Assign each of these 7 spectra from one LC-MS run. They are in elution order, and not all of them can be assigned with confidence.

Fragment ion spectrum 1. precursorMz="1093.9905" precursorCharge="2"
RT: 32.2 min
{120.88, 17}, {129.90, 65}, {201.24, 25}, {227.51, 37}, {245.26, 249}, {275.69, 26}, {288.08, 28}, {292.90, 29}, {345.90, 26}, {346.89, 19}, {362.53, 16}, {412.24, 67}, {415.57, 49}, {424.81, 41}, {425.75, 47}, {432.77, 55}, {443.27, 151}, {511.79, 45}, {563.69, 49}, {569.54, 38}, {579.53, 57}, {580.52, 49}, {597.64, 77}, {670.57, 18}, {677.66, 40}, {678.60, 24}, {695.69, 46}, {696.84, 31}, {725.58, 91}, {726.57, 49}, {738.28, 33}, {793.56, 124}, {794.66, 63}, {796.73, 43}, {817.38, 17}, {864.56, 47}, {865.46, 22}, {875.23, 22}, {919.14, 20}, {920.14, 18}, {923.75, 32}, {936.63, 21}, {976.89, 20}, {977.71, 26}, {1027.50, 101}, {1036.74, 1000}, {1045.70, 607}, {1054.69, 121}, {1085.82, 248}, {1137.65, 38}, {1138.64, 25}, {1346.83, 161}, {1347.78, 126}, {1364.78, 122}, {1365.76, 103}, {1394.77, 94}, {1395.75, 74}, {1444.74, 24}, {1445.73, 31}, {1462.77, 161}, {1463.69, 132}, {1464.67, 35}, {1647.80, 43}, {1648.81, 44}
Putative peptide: FSGFSAKPNNSGEAPSS[Phospho]PTPK - possible, 45%; FSGFSAKPNNSGEAPSSPT[Phospho]PK - unlikely, 35%; FSGFSAKPNNSGEAPS[Phospho]SPTPK - unlikely, 10%
The doubt is over which residue is modified.
Organism: Homo sapiens
Peak identities (first sequence):
y14 1462.77
y14+i 1463.69
y7 793.56
y14-H3PO4 1364.78
y13 1365.76
b14 1394.77
b7 725.58
b14+i 1395.75
b6-H2O 579.53
b7+i 726.57
y8 864.56
y7-H3PO4 695.69
b17-H3PO4+i 1648.81
b17-H3PO4 1647.80
b19-H3PO4^2 923.75
y14-NH3 1445.73
y14-H2O 1444.74
y8+i 865.46
y17^2 875.23
b9 936.63

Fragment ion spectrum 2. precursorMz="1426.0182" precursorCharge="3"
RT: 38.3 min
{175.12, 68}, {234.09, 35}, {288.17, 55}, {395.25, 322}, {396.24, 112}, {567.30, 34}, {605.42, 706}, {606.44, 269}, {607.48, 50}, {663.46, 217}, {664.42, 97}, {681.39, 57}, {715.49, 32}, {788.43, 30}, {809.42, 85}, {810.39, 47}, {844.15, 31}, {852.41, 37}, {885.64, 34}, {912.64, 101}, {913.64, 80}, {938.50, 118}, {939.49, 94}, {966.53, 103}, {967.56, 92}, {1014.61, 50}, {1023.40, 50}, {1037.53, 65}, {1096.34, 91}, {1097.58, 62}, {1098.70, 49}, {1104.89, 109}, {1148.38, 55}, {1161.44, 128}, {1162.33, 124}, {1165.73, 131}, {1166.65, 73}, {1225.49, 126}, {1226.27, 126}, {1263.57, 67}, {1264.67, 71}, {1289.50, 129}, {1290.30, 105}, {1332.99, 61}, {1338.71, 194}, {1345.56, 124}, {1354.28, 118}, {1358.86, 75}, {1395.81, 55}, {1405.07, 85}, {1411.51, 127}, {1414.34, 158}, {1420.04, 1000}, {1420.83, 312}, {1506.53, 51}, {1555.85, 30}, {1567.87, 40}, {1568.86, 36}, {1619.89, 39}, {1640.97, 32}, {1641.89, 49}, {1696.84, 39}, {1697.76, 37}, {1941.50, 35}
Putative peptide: NFPAERHNPTVTGHQ[Deamidated]EQTYLQKETSTLQVEQNGDYGR via the M+2 peak - unlikely, 35%; NFPAERHNPTVTGHQEQ[Deamidated]TYLQKETSTLQVEQNGDYGR via the M+2 peak - unlikely, 30%; NFPAERHNPTVTGHQEQTYLQKETSTLQVEQNGDYGR via the M+3 peak - unlikely, 10%; NFPAERHN[Deamidated]PTVTGHQEQTYLQKETSTLQVEQNGDYGR via the M+2 peak - unlikely, 10%; something unlisted - unlikely, 15%
Either deamidation, or the instrument picked a heavier isotope.
Organism: Homo sapiens
Peak identities (first sequence):
y3 395.25
y6-H2O 663.46
y35^3 1338.71
y10 or y20^2 1165.73
b22^2 1289.50
b20^2 1161.44
b21^2 1225.49
y8 938.50
b23^2 1354.28
y3+i 396.24
b19^2 1104.89
b8 966.53
y6-H2O+i 664.42
b19-H2O^2 1096.34
y7 809.42
b24^2 1405.07
y23^2 1358.86
y1 175.12
b11 1263.57
y9 1037.53
y6 681.39
b24-H2O^2 1395.81
y26^2 1506.53
b18^2 1023.40
b18-H2O^2 1014.61
y7+i 810.39
y14 1567.87
y15 1696.84
b7 852.41
y15+i 1697.76
y14+i 1568.86
a2 234.09
y5 567.30
b6 715.49

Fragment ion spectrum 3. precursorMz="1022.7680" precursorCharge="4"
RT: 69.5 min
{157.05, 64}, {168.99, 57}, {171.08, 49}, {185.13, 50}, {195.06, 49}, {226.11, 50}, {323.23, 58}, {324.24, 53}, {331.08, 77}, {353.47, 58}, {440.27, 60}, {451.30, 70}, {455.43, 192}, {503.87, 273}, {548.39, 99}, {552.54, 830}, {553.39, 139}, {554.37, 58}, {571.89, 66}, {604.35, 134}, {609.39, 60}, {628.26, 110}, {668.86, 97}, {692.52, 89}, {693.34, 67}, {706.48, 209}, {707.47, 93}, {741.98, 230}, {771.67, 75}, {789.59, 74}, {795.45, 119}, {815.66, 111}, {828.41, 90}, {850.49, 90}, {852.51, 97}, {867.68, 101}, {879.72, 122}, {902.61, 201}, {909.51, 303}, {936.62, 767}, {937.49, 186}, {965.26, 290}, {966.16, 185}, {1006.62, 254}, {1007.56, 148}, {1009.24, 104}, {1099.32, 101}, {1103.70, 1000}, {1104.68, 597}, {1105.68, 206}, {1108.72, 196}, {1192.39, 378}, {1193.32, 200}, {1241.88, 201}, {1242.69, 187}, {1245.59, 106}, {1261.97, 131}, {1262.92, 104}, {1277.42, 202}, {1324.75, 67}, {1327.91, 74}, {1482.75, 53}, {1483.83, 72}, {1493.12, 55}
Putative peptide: RQAFTPSSTMM[Oxidation]EVFLQEKSPAVATSTAAPPPPSSPLPSK via the M+1 peak - likely, 80%; RQAFTPSSTMM[Oxidation]EVFLQ[Deamidated]EKSPAVATSTAAPPPPSSPLPSK - unlikely, 5%; something unlisted - unlikely, 15%
Organism: Homo sapiens
Peak identities (first sequence):
y11 1103.70
y11^2 552.54
y11+i 1104.68
b21^2 1192.39
y9 909.51
y10^2 503.87
y10 1006.62
b13^2 741.98
b23^2 1277.42
y27^3 902.61
b22^2 1241.88
y9^2 455.43
y10+i 1007.56
b5 604.35
y19-H2O^2 or b24-H2O^3 879.72
y8-NH3 or b21^3 795.45
b14^2 815.66
y6 628.26
y13 1245.59
b19-H2O^2 1099.32
b22^3 828.41
b12^2 692.52
y3 331.08
b24^2 1327.91
b28-H2O^2 1483.83
b28^2 1493.12
b13 1482.75

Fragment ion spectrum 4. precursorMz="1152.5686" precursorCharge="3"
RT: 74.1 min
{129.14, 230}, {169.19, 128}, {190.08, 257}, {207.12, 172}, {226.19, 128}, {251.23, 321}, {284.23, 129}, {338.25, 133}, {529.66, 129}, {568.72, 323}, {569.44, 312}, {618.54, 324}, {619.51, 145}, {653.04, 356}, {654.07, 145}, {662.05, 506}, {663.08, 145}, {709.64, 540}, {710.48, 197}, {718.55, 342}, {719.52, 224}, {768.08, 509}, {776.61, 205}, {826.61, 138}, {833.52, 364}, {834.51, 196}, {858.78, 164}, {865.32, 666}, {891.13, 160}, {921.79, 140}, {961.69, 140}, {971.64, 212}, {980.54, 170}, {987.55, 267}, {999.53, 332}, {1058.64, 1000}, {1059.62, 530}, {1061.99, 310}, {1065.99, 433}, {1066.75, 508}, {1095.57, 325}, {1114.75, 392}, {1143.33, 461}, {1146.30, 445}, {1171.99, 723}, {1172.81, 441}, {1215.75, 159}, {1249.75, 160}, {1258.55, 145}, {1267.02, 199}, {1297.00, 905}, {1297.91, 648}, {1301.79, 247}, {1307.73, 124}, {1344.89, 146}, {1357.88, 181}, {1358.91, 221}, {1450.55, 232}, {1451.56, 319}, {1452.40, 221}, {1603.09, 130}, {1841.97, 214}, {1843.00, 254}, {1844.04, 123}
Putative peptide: LHSSKGEEEDPEVNVEMSLQDEIQRVTNIK via the M+2 peak - probable, 85%; something unlisted - unlikely, 15%
Modified residues: none; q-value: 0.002; Organism: Homo sapiens; Stretches of unproven order: L1-H2, S4-K5, G6-D10, P11-E12, V13-N14, V15-S18, L19-Q20, D21-E22, I23-K30
Peak identities:
y18^2 1058.64
y20^2 1171.99
p-H2O^3 1146.30
b18^2 999.53
b2 251.23
y25^2 1451.56
y1-H2O 129.14
y8 971.64
b14^2 776.61
b9-NH3 980.54
y10 1215.75
b3 338.25

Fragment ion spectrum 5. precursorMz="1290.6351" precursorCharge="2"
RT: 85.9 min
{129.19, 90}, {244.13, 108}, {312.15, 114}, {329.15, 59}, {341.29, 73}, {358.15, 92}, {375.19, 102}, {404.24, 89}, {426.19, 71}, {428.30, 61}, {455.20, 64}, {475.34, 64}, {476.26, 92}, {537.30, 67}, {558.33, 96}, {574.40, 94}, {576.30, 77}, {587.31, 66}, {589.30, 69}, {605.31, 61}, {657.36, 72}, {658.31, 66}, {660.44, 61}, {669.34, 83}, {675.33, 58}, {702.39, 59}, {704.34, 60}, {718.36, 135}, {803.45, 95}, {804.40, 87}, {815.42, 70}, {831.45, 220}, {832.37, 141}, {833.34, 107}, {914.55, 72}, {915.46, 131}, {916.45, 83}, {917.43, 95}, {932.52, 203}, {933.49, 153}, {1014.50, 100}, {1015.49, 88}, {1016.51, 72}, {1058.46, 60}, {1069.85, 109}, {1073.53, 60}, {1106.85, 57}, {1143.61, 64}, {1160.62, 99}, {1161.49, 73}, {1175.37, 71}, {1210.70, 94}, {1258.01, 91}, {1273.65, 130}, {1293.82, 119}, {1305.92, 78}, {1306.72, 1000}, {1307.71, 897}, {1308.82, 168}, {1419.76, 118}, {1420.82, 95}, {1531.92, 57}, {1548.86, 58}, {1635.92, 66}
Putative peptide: NENPVDYTVQIPPSTTYAITPMK via the M+1 peak - likely, 65%; NENPVDYTVQ[Deamidated]IPPSTTYAITPMK - unlikely, 5%; something unlisted - unlikely, 30%
Either deamidation, or the instrument picked a heavier isotope.
Peak identities (first sequence):
y12 1306.72
y12+i 1307.71
b7 832.37
b8-H2O 915.46
b11 1273.65
y13 1419.76
b2 244.13
y3 375.19
b9-H2O 1014.50
b10 1160.62
y13+i 1420.82
b3 358.15
y4 476.26
y1-H2O 129.19
b6 669.34
b10+i 1161.49
b3-NH3 341.29
b7-NH3 815.42
y5 589.30
b5-NH3 537.30
b4 455.20
b10-NH3 1143.61
y11^2 605.31
y6 660.44

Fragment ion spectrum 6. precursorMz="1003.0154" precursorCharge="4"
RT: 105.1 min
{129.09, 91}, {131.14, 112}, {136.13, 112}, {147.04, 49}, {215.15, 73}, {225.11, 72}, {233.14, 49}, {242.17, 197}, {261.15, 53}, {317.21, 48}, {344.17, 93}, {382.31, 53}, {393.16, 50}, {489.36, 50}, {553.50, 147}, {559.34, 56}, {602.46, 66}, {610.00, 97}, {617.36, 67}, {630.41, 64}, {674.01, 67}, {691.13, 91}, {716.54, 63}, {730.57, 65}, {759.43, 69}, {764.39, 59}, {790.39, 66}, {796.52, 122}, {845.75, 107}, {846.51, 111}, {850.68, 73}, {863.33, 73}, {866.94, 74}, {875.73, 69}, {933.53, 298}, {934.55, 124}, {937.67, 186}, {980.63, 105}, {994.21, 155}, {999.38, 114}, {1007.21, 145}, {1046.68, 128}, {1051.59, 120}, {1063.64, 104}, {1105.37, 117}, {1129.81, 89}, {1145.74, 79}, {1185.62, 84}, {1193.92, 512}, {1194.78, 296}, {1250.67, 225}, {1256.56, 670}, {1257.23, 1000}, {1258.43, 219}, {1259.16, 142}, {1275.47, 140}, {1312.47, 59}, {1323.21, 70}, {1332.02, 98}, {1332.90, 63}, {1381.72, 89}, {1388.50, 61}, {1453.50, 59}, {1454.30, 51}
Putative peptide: LQPGQVLHMVNELYPYIVEFEEEAKNPGLETHRK via the M+1 peak - probable, 90%
Modified residues: none; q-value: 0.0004; Organism: Homo sapiens; Stretches of unproven order: L1-Q2, P3-V10, N11-E12, P15-Y16, V18-K25, P27-R33
Peak identities:
y32^3 1256.56
y20^2 1193.92
y11 or b21^2 1250.67
b2 242.17
y8 937.67
y17^2 1007.21
y21^2 1275.47
y20^3 796.52
y9 1051.59
Y immonium 136.13
y18^2 1063.64
y22^2 1332.02
y1-H2O 129.09
y21^3 850.68
b2-NH3 225.11
b12^2 674.01
b13^2 730.57
y24^2 1453.50
y1 147.04

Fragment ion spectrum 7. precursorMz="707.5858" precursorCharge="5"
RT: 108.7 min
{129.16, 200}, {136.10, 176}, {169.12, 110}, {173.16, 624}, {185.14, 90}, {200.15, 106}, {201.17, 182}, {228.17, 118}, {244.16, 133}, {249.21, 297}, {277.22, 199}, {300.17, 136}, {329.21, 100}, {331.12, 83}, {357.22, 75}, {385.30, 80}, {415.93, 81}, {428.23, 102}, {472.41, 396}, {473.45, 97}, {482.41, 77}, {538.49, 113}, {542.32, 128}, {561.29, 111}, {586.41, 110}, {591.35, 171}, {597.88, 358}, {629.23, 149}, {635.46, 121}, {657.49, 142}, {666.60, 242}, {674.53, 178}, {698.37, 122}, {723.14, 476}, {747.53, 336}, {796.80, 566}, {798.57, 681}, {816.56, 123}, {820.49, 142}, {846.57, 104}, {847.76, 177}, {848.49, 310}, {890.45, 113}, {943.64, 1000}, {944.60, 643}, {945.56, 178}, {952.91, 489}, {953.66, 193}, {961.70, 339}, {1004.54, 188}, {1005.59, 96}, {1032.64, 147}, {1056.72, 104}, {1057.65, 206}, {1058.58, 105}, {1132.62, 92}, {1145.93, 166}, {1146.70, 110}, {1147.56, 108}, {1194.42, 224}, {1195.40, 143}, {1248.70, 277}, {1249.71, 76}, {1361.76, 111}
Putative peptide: LYIGNLSENAAPSDLESIFKDAKIPVSGPFLVK via the M+1 peak - probable, 90%
Modified residues: none; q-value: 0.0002; Organism: Homo sapiens; Stretches of unproven order: L1-Y2, I3-N5, S7-E8, S13-K23, S27-K33
Peak identities:
y9 943.64
y22^3 796.80
y9^2 472.41
y7 747.53
a2 249.21
y22^2 1194.42
b10-H2O 1057.65
y1-H2O 129.16
b2 277.22
b9 1004.54
b6 674.53
Y immonium 136.10
y21^2 1145.93
y2-H2O 228.17
b8 890.45
b10^2 538.49
b5 561.29
y5-NH3 586.41
y10 1056.72
y8 846.57
b9+i 1005.59

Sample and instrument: The origin of the sample is Homo sapiens. The study asks which proteins associate with the CTP synthetase CTPS1. GFP-tagged CTPS1 or GFP alone was stably expressed in CTPS1-knockout HEK293T cells and pulled down with anti-GFP beads for interactor identification by LC-MS/MS, with four independent samples per bait. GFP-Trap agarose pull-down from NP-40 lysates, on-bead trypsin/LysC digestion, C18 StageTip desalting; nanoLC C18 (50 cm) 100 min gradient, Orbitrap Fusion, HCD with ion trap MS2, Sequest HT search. Conditions of this sample: strain: HEK293T; material: cells; extract: GFP-Trap immunoprecipitate, on-bead tryptic digest. Digestion protease: trypsin. Fragmentation by HCD; spectra measured on Orbitrap Fusion. Fragment tolerance: 0.5 m/z.